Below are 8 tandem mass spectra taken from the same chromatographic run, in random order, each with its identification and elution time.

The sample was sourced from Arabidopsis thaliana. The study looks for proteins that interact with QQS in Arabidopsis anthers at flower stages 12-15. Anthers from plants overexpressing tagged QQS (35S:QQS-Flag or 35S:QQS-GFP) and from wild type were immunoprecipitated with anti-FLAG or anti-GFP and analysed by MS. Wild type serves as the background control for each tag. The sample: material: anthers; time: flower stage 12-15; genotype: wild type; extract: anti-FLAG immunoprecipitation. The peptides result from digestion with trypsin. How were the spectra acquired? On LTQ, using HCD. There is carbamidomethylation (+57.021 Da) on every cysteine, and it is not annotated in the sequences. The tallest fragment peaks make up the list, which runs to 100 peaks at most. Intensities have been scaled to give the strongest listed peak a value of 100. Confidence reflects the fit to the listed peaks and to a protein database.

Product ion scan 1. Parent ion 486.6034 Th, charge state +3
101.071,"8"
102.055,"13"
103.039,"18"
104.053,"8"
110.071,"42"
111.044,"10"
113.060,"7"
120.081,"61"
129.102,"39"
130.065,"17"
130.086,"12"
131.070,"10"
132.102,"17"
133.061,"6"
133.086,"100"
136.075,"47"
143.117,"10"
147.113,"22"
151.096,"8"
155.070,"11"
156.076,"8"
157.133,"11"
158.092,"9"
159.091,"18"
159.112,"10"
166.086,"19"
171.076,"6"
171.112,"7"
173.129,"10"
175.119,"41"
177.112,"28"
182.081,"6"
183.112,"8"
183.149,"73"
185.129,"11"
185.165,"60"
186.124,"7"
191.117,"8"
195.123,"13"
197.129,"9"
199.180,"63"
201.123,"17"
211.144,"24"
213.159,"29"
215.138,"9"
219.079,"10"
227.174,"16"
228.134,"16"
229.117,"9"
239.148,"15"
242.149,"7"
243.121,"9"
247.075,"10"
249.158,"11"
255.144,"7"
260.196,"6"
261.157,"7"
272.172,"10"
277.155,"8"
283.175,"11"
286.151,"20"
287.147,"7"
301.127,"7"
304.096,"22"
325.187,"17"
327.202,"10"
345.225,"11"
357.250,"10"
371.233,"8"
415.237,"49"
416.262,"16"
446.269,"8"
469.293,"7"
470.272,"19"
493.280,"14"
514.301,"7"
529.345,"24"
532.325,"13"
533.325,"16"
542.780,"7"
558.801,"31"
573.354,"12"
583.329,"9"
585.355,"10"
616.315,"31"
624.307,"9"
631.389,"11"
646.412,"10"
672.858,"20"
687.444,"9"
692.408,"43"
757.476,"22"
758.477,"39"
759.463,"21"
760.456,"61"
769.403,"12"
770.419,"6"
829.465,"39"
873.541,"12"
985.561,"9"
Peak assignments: 104.053: immonium M | 110.071: immonium H | 136.075: immonium Y | 158.092: y1-NH3 | 175.119: y1 | 199.180: a2 | 227.174: b2 | 242.149: int. IAG | 304.096: int. DMG | 345.225: y3 | 415.237: y7++ | 416.262: y4 | 493.280: y9++ | 529.345: y5 | 558.801: y10++ | 616.315: y11++ | 672.858: y12++ | 692.408: y6 | 829.465: y7 | 985.561: y9
Assignment: ILDMGVHYIAGLR
Match probability: 0.99
Elution time: 44.9 minutes

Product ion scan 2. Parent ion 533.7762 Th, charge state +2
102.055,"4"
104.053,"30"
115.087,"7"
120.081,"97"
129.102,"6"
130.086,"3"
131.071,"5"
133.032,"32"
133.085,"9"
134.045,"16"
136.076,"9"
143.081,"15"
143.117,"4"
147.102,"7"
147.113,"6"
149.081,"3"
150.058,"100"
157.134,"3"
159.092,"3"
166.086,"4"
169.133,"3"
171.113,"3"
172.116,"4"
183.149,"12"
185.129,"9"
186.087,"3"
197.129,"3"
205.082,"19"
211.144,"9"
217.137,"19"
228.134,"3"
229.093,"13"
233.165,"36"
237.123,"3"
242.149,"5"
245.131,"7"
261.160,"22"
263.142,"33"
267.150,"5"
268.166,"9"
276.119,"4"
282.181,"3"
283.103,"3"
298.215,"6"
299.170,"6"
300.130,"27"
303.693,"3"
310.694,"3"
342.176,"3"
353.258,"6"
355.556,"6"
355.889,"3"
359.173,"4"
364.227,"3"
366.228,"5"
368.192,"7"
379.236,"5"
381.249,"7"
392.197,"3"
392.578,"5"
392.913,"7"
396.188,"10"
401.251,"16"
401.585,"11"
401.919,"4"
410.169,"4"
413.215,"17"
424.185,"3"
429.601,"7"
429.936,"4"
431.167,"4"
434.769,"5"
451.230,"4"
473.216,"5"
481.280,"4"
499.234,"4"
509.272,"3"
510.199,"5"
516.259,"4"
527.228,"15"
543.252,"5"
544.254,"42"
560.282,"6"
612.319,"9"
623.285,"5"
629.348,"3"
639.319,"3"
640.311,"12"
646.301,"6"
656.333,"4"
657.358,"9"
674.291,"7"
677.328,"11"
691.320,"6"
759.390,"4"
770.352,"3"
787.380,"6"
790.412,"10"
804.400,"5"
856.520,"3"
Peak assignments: 104.053: immonium M | 120.081: immonium F | 150.058: y1 | 217.137: a2 | 245.131: b2 | 263.142: y2 | 299.170: int. NAI | 300.130: int. NNA | 342.176: int. INN | 359.173: b3 | 392.197: y3-H2O | 413.215: int. INNA | 473.216: b4 | 516.259: a5 | 527.228: b5-NH3 | 544.254: b5 | 640.311: b6-NH3 | 787.380: b7-NH3 | 804.400: b7
Assignment: MINNAIFLM
Match probability: 0.99
Elution time: 52.5 minutes

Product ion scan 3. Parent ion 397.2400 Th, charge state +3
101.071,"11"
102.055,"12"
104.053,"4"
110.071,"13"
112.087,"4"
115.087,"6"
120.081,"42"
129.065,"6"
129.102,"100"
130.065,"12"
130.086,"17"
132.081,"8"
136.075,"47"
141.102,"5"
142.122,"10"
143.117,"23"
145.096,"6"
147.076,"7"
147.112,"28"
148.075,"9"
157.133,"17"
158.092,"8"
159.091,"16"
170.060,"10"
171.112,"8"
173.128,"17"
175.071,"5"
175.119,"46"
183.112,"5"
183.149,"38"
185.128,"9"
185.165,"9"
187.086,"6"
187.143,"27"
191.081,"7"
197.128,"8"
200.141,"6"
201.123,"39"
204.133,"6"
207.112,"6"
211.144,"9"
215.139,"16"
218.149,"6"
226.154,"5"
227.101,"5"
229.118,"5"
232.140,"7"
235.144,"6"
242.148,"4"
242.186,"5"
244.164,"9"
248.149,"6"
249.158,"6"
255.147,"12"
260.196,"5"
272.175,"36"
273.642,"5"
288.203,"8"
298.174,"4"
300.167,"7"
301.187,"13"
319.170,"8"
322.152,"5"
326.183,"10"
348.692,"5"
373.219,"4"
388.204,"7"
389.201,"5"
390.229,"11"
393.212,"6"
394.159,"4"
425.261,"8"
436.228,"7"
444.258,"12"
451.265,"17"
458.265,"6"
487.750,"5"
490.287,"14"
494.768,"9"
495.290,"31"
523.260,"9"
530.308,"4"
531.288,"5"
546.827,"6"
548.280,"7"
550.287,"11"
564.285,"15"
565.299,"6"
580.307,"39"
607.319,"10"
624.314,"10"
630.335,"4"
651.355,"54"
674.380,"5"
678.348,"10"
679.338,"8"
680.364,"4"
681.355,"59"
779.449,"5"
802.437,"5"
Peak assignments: 102.055: immonium E | 110.071: immonium H | 112.087: immonium R-NH3 | 158.092: y1-NH3 | 175.119: y1 | 183.149: a2 | 211.144: b2 | 288.203: y2 | 298.174: b3 | 326.183: y5++ | 390.229: y6++ | 425.261: y3 | 490.287: y8++ | 546.827: y9++ | 651.355: y5 | 779.449: y6
Assignment: PISLKPEHIR
Match probability: 0.99
Elution time: 16.0 minutes

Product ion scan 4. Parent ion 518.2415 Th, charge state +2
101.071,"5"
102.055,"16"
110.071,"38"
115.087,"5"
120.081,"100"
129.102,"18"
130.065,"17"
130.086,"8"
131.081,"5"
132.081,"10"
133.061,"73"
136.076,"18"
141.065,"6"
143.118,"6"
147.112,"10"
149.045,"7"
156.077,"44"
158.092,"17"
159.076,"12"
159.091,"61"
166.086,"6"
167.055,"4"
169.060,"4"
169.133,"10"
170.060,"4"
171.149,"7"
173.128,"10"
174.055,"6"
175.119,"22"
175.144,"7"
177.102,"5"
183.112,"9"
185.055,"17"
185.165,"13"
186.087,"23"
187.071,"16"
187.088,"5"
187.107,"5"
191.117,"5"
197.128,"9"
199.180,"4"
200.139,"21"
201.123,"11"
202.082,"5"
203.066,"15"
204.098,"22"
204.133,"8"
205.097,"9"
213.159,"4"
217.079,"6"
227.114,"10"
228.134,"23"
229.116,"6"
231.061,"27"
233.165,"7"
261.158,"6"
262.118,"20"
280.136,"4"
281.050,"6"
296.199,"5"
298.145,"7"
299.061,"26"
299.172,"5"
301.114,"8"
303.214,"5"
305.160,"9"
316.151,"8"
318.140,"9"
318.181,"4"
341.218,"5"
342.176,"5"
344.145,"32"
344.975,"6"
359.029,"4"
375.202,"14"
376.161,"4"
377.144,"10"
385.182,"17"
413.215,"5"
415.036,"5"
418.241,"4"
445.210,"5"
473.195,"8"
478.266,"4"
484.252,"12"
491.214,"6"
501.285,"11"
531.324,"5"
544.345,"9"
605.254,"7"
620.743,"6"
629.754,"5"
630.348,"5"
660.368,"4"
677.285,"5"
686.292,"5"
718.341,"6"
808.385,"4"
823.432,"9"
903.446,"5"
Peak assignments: 120.081: immonium F | 133.061: y1 | 186.087: y2-H2O | 187.071: y2-NH3 | 203.066: a2 | 204.098: y2 | 231.061: b2 | 299.172: int. INA | 301.114: y3-NH3 | 316.151: a3 | 318.140: y3 | 342.176: int. NIN | 344.145: b3 | 375.202: int. LFN | 413.215: y4-H2O | 491.214: b4 | 605.254: b5 | 718.341: b6
Assignment: DDLFNINAN
Match probability: 0.99
Elution time: 39.2 minutes

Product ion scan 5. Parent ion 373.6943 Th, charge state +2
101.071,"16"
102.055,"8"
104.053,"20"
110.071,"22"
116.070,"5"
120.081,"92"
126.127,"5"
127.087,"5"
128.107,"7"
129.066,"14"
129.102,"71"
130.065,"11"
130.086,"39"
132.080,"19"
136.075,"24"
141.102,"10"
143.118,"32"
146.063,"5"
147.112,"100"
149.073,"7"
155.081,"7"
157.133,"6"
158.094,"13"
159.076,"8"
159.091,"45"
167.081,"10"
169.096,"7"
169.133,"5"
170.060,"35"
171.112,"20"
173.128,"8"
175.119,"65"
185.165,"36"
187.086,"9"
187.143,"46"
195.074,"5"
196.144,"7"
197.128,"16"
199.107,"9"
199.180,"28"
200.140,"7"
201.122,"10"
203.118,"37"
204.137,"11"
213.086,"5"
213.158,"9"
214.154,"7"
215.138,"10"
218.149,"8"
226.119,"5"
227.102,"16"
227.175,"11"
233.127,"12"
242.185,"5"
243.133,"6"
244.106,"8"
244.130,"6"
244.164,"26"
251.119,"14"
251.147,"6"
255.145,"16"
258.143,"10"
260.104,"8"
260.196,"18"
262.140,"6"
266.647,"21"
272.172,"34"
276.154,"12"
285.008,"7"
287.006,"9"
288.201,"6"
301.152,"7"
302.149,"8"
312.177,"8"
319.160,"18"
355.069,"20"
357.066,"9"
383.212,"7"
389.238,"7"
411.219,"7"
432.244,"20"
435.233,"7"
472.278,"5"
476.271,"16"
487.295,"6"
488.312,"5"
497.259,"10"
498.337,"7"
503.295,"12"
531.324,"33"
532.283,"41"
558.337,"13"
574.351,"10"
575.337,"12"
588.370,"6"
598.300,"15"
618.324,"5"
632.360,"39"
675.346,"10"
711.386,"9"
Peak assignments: 101.071: a2 | 129.066: b2 | 129.102: y1-H2O | 130.086: y1-NH3 | 147.112: y1 | 159.091: immonium W | 244.130: y2-H2O | 262.140: y2 | 301.152: y3-H2O | 319.160: y3 | 432.244: y4 | 618.324: y5 | 675.346: y6
Assignment: AGWLGDK
Match probability: 0.99
Elution time: 16.7 minutes

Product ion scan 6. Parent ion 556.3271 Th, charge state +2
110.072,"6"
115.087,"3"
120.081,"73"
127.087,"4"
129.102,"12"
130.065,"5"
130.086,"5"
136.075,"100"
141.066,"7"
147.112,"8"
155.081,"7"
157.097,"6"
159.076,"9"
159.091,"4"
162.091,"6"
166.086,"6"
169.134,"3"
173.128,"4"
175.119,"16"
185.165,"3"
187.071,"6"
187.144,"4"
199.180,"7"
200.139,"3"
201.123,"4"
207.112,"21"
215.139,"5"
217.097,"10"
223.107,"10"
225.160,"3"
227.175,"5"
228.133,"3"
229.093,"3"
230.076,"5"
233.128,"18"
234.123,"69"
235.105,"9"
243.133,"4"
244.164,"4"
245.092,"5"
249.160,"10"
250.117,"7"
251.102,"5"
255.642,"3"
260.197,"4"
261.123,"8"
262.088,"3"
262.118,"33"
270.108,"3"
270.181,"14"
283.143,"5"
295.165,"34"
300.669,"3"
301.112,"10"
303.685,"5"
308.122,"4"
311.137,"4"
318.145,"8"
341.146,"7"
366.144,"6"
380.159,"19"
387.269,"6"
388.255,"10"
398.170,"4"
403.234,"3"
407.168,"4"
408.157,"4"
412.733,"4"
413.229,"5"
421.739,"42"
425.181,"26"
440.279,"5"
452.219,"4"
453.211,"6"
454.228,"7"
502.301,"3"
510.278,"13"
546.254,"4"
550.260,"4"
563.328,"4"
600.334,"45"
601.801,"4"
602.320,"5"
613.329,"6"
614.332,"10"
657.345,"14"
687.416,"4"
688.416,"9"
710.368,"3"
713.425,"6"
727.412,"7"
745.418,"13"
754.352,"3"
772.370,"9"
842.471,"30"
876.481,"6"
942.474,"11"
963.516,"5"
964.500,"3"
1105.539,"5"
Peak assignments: 129.102: a2 | 157.097: b2 | 175.119: y1 | 270.181: b3 | 387.269: y3 | 412.733: y8-H2O++ | 413.229: y8-NH3++ | 421.739: y8++ | 502.301: y4 | 727.412: y7-H2O | 745.418: y7 | 842.471: y8
Assignment: VGLPGSVDIVR
Match probability: 0.99
Elution time: 35.6 minutes

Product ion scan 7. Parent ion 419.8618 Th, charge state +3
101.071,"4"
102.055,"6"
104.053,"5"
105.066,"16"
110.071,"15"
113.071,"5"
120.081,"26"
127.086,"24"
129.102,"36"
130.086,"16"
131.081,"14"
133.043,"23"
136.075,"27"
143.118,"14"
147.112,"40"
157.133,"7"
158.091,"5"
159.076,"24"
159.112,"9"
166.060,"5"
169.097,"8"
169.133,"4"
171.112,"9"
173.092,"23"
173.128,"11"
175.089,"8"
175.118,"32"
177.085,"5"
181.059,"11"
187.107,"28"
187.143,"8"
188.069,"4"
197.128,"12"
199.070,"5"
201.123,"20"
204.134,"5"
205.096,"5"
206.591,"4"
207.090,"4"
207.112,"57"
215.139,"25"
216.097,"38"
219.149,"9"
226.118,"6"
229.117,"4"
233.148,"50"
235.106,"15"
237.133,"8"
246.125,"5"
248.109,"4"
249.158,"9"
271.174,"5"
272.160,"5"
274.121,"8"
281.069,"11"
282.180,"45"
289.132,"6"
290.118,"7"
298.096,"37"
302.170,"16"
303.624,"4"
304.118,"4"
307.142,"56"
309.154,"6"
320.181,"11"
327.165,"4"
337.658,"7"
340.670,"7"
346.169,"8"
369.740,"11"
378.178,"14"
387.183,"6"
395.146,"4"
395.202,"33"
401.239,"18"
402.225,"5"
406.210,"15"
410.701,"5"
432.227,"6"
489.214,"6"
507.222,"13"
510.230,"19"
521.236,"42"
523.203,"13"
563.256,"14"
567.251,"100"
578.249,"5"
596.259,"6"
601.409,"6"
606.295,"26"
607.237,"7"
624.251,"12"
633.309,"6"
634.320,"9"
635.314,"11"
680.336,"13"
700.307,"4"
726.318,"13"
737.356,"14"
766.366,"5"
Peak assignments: 101.071: immonium Q | 110.071: immonium H | 129.102: y1-H2O | 130.086: y1-NH3 | 133.043: a1 | 147.112: y1 | 289.132: y2-H2O | 290.118: y2-NH3 | 298.096: b2 | 303.624: b5-H2O++ | 304.118: b5-NH3++ | 307.142: y2 | 309.154: y5-NH3++ | 327.165: int. PQT | 395.146: b3 | 406.210: y3 | 521.236: y4 | 523.203: b4 | 596.259: a5 | 624.251: b5 | 634.320: y5
Assignment: CHPQTIDVCK
Match probability: 0.99
Elution time: 10.3 minutes

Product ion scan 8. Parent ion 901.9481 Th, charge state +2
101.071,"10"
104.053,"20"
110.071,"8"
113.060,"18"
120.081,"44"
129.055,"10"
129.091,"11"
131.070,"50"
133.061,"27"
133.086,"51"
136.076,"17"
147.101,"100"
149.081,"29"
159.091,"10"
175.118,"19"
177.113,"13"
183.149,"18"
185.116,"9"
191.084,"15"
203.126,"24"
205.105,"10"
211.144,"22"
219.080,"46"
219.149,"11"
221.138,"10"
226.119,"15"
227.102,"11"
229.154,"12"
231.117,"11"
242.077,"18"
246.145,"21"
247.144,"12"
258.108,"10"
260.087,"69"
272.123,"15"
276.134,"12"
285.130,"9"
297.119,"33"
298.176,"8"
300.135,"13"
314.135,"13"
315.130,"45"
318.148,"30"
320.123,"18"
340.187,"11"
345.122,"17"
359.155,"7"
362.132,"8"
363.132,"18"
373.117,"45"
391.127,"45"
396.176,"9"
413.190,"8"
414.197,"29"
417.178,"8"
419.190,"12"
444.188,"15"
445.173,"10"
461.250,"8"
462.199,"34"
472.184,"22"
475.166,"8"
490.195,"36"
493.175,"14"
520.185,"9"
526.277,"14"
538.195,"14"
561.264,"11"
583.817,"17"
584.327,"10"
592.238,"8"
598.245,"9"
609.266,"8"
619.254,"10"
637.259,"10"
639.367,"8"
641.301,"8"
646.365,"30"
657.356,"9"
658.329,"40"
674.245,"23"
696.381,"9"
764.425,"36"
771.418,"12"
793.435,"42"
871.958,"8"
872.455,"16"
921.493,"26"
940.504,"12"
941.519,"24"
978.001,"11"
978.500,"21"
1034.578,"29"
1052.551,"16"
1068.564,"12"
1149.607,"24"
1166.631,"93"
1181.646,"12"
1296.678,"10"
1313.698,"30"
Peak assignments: 101.071: immonium Q | 104.053: immonium M | 110.071: immonium H | 120.081: immonium F | 133.061: y1 | 242.077: b3-H2O | 246.145: y2 | 260.087: b3 | 300.135: int. SMV-H2O | 318.148: int. SMV | 363.132: a4 | 373.117: b4-H2O | 391.127: b4 | 413.190: int. HFQ | 462.199: a5 | 472.184: b5-H2O | 490.195: b5 | 526.277: int. LHFQ | 583.817: y10++ | 609.266: a6 | 619.254: b6-H2O | 637.259: b6 | 641.301: y5-NH3 | 646.365: int. PQGLLH | 657.356: y11++ | 658.329: y5 | 771.418: y6 | 941.519: y8 | 1052.551: y9-NH3 | 1149.607: y10-NH3 | 1166.631: y10 | 1296.678: y11-NH3 | 1313.698: y11
Assignment: GDSMVFPQGLLHFQLN
Match probability: 0.99
Elution time: 54.1 minutes